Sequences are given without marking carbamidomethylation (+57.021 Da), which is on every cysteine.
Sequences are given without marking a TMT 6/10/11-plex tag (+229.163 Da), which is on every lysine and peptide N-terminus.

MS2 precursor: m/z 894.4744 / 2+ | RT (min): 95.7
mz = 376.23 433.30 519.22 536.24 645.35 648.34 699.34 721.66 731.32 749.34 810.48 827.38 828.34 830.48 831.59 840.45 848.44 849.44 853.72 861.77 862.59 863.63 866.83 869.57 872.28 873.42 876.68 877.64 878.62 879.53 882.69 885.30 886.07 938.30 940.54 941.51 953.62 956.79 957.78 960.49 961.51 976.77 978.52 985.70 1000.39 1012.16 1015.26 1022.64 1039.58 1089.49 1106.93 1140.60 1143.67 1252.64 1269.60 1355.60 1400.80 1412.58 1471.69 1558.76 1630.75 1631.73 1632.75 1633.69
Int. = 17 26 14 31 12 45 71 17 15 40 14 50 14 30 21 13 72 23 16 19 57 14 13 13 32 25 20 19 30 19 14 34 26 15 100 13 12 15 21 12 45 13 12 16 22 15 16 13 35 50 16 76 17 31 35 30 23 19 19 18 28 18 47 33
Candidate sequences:
#1 SAMETVLQYCK: 0.99
Mods: only the fixed ones; Molecular formula: C72[13C]8H132N16[15N]2O23S2; Calculated monoisotopic mass: 1786.9363 Da; Share of listed intensity explained: 54%; Bond coverage: 10 of 10; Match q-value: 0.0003; Protein: Supervillin (SVIL, O95425); Position in protein: 2082-2092; Species: Homo sapiens; Order not shown by the fragments: none
Fragment annotation:
376.23,y1
519.22,b3
536.24,y2
648.34,b4
699.34,y3
731.32,b5-H2O
749.34,b5
810.48,y4-NH3
827.38,y4
828.34,y4 iso1
830.48,b6-H2O
848.44,b6
849.44,b6 iso1
885.30,precursor-H2O^2
940.54,y5
941.51,y5 iso1
961.51,b7
1039.58,y6
1089.49,b8
1140.60,y7
1252.64,b9
1269.60,y8
1400.80,y9
1412.58,b10
1471.69,y10

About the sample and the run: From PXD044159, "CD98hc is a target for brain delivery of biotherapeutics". The sample is from Homo sapiens. Proteolytic enzyme: trypsin. How were the spectra acquired? On Orbitrap Fusion, using CID. Low-resolution MS/MS; allow 0.5 m/z on fragment masses.